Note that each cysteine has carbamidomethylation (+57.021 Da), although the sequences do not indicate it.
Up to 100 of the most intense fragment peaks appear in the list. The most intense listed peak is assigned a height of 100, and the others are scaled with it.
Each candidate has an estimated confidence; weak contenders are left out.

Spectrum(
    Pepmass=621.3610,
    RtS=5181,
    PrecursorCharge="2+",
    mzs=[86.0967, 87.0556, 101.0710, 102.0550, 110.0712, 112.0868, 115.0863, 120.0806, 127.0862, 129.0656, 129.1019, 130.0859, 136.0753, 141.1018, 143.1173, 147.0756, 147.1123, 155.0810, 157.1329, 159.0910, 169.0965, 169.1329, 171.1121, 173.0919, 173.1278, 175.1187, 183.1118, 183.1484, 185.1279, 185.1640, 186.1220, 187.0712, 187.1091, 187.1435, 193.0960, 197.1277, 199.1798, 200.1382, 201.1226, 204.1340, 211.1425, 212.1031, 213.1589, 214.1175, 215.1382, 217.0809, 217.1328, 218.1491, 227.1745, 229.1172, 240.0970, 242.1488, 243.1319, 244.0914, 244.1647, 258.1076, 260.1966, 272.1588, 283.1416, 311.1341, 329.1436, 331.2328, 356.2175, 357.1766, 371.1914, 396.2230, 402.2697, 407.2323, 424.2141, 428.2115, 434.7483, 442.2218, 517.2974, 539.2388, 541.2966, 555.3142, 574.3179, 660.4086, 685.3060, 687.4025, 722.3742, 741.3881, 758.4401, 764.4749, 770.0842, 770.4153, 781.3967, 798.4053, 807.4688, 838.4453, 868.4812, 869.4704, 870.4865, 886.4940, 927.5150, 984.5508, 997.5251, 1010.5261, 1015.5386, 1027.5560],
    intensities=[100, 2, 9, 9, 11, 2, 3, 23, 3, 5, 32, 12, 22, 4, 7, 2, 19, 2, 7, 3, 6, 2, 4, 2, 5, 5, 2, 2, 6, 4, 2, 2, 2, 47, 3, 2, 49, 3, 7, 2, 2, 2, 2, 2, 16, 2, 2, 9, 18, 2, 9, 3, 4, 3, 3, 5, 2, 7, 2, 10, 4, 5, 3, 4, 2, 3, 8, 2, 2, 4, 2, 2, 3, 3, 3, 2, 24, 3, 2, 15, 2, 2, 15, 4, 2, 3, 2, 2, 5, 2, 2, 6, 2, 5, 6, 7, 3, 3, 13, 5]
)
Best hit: LIQ(+0.98)QAIGDALAK [99%]
Molecular formula: C55H96N14O18
Calculated monoisotopic mass: 1240.7027 Da
Matched intensity: 59%
Cleavages seen: 10 of 11
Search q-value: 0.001
Measured neutral mass: 1240.707 Da
Order not fixed by the main ion series: none
Fragment matches:
y1 +K 147.1123
y2 +A 218.1491
y3 +L 331.2328
y4 +A 402.2697
y5 +D 517.2974
y6 +G 574.3179
y7 +I 687.4025
y8 +A 758.4401
y9 +Q 886.4940
y10 +Q(+0.98) 1015.5386
b2 +LI 227.1745
b3 +Q(+0.98) 356.2175
b5 +QA 555.3142
y1-H2O 129.1019
y1-NH3 130.0859
y2-H2O 200.1382
y2-NH3 201.1226
y9-H2O 868.4812
y9-NH3 869.4704
y9-H2O++ 434.7483
y10-H2O 997.5251
a2 199.1798
int IG-CO 143.1173
int AI-CO 157.1329
int IG 171.1121
int AI 185.1279
int DA 187.0712
int IQ(+0.98)-CO 215.1382
int AIG 242.1488
int IQ(+0.98) 243.1319
int GDA 244.0914
int Q(+0.98)Q 258.1076
int Q(+0.98)QA 329.1436
int AIGD 357.1766
int IQ(+0.98)Q 371.1914
L/I immonium 86.0967
Q immonium 101.0710

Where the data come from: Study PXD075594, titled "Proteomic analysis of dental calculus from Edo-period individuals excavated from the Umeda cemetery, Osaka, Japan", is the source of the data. Experimental condition: organism: Homo sapiens; material: dental calculus (archaeological). Enzyme: trypsin. Measured on Q Exactive Plus (HCD).